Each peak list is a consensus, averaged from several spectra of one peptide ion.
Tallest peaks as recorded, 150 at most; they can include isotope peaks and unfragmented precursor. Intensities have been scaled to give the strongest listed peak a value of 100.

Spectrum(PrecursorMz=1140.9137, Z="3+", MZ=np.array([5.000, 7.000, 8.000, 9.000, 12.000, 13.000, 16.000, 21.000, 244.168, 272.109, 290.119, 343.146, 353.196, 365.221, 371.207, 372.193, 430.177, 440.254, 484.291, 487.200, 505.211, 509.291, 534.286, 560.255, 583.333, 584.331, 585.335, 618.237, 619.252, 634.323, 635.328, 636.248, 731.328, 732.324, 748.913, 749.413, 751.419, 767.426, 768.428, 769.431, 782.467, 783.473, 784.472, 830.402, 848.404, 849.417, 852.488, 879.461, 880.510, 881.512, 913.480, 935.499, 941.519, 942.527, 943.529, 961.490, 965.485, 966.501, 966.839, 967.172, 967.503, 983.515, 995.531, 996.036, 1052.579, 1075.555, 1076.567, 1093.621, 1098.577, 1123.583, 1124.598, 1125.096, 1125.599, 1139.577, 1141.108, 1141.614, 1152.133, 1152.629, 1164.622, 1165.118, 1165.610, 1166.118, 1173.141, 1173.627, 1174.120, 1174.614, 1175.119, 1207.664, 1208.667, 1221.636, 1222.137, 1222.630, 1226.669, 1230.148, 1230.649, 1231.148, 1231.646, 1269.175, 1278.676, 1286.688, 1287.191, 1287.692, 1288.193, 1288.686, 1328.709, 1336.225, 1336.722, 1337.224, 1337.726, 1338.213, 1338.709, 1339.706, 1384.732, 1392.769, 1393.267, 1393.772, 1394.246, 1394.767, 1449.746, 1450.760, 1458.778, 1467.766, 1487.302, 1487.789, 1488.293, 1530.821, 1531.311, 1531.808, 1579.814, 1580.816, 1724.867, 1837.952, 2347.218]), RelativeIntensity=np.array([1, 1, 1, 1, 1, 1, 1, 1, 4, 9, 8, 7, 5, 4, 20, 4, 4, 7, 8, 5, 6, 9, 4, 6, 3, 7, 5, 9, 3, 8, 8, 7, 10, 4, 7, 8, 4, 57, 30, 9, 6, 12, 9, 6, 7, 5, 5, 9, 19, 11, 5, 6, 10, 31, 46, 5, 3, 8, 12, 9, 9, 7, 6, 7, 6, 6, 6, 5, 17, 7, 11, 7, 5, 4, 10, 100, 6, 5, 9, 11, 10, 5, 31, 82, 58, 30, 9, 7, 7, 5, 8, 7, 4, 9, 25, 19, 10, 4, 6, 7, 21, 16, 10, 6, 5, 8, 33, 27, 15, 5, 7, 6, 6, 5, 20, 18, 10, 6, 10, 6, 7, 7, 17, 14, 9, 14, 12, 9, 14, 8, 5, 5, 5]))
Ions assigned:
m/z 272.109: b3-H2O
m/z 290.119: b3
m/z 343.146: b4-H2O
m/z 353.196: y3-H2O
m/z 371.207: y3
m/z 430.177: b5-H2O
m/z 484.291: y4
m/z 487.200: b6-H2O
m/z 505.211: b6
m/z 509.291: internal PPWK
m/z 534.286: internal PWLH
m/z 618.237: b7-H2O
m/z 636.248: b7
m/z 731.328: b8-H2O
m/z 732.324: b8-H2O 13C
m/z 749.413: y6-H2O
m/z 751.419: internal PPWKLE
m/z 767.426: y6
m/z 768.428: y6 13C
m/z 769.431: y6 13C2
m/z 830.402: b9-H2O
m/z 848.404: b9
m/z 849.417: b9 13C
m/z 880.510: y7
m/z 881.512: y7 13C
m/z 913.480: b17++
m/z 961.490: b10
m/z 983.515: y16++
m/z 1075.555: b11
m/z 1076.567: b11 13C
m/z 1093.621: y9
m/z 1098.577: b20-NH3++
m/z 1164.622: y19-H2O++
m/z 1165.118: y19-H2O++ 13C
m/z 1165.610: y19-H2O++ 13C2
m/z 1166.118: y19-H2O++ 13C3
m/z 1173.627: y19++
m/z 1174.120: y19++ 13C
m/z 1174.614: y19++ 13C2
m/z 1175.119: y19++ 13C3
m/z 1221.636: y20-H2O++
m/z 1222.137: y20-H2O++ 13C
m/z 1222.630: y20-H2O++ 13C2
m/z 1230.649: y20++
m/z 1231.148: y20++ 13C
m/z 1231.646: y20++ 13C2
m/z 1278.676: y21-NH3++
m/z 1287.191: y21++
m/z 1287.692: y21++ 13C
m/z 1288.193: y21++ 13C2
m/z 1288.686: y21++ 13C3
m/z 1336.722: y22++
m/z 1337.224: y22++ 13C
m/z 1337.726: y22++ 13C2
m/z 1338.213: y22++ 13C3
m/z 1384.732: y23-NH3++
m/z 1393.267: y23++
m/z 1393.772: y23++ 13C
m/z 1449.746: y12-H2O
m/z 1450.760: y12-H2O 13C
m/z 1458.778: y24++
m/z 1467.766: y12
m/z 1487.302: y25++
m/z 1487.789: y25++ 13C
m/z 1488.293: y25++ 13C2
m/z 1530.821: y26++
m/z 1531.311: y26++ 13C
m/z 1531.808: y26++ 13C2
m/z 1724.867: y14
m/z 1837.952: y15
Candidates, best first:
1. GMTASGMIVINPPWKLEQQMN[Deamidated]NVLPWLHSK: 0.90
2. GMTASGMIVINPPWKLEQQMNN[Deamidated]VLPWLHSK: 0.05
The site of the modification is ambiguous.
Mods: deamidation on N21
Molecular formula: C154H242N40O42S3
Backbone bonds with an ion: 19 of 29
Protein: Ribosomal RNA large subunit methyltransferase J (rlmJ, P37634)
Residues: 234-263
Species: Escherichia coli
Stretches of unproven order: G1-T3, P12-W14, Q19-N21, N22-V23, P25-W26, H28-K30

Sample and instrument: Sample source (organism): Escherichia coli. Ions fragmented via HCD.